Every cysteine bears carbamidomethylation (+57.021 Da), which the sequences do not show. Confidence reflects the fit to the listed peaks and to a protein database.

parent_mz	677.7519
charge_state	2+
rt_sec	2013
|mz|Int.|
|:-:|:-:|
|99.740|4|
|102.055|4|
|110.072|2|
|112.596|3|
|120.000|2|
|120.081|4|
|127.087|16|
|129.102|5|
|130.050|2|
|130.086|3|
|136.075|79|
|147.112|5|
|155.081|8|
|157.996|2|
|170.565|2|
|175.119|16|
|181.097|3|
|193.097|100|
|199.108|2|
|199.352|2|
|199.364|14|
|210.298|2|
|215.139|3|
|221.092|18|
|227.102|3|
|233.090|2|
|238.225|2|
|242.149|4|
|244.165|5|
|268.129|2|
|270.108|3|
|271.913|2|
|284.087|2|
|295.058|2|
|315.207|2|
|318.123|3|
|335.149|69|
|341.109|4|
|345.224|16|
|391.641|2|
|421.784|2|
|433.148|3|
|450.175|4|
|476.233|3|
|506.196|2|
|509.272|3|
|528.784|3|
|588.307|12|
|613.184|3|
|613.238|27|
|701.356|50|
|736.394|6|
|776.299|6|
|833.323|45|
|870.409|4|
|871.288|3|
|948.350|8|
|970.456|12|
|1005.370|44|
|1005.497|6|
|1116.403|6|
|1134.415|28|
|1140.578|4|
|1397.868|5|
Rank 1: GYEGDGYYDCR
Confidence in the match: firm
Formula: C57H75N15O22S; Theoretical neutral mass: 1353.4932 Da; Precursor error: -2.9 ppm; Intensity explained: 64%; Bond coverage: 9 of 10; Measured neutral mass: 1353.489 Da; Order taken from the database: G1-Y2
Peaks accounted for:
Imm-E 102.055
Imm-Y 136.075
y1 175.119
a2 193.097
b2 221.092
y2-NH3 318.123
y2 335.149
y3-NH3 433.148
y3 450.175
y4 613.238
y5 776.299
y6 833.323
y7 948.350
y8 1005.370
y9-H2O 1116.403
y9 1134.415

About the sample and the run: Sample: Schistosoma mansoni. Reanalysis of shotgun proteomics data from dissected esophageal fragments of adult Schistosoma mansoni worms, aimed at characterising esophageal gland proteins (such as MEG proteins) as potential vaccine antigens. The original design compared esophageal fragments with the posterior male body as a reference proteome. Dissected worm fragments were sonicated, denatured with RapiGest, reduced, alkylated and trypsin-digested; 700 ng of peptides per run were separated over a 90 min gradient on a Q Exactive HF in positive mode with Top16 DDA. Recorded for this sample: material: esophageal fragment of adult worm; time: adult, 45 days after mouse infection. Proteins were cut into peptides with trypsin. MS instrument: Q Exactive HF.